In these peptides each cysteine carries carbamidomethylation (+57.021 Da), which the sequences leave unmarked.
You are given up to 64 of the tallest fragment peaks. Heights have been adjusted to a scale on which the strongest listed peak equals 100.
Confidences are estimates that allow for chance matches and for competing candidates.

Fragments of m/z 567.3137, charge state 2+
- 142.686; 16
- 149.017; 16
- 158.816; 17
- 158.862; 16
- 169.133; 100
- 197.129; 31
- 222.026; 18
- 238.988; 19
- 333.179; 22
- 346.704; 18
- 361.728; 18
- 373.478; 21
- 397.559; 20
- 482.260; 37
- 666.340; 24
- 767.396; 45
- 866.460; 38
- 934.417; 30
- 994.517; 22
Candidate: LGPVASYLADK [0.90]
PTMs: none
Calculated monoisotopic mass: 1132.6128 Da
Mass error: +0.0 ppm
Bonds covered: 4 of 10
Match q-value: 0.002
Source protein: Acyl-coenzyme A oxidase acox-1.2 (acox-1.2, O62137)
Protein positions: 461-471
Protein's organism: Caenorhabditis elegans
Observed mass: 1132.613 Da
Order taken from the database: L1-G2, A5-L8, A9-K11
Matched peaks: 333.179 y(3); 482.260 y(9)²⁺; 767.396 y(7); 866.460 y(8)

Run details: The biological source of the sample is Caenorhabditis elegans. Whole-worm lysate pulldown with biotinylated modified RNA baits; TCEP reduction, iodoacetamide alkylation, Lys-C/trypsin digestion, C18 desalting; nano RP-LC (50 cm EASY-Spray C18, 4 h gradient) on Q Exactive, DDA top-15 HCD; MaxQuant, iBAQ. Experimental condition: material: whole worm lysate, RNA bait pulldown; time: gravid adult; medium: NGM plates with E. coli HB101. Digestion: trypsin. The spectra were recorded on Q Exactive. Where isotope peaks gave a fragment's charge, it was converted to its singly charged m/z.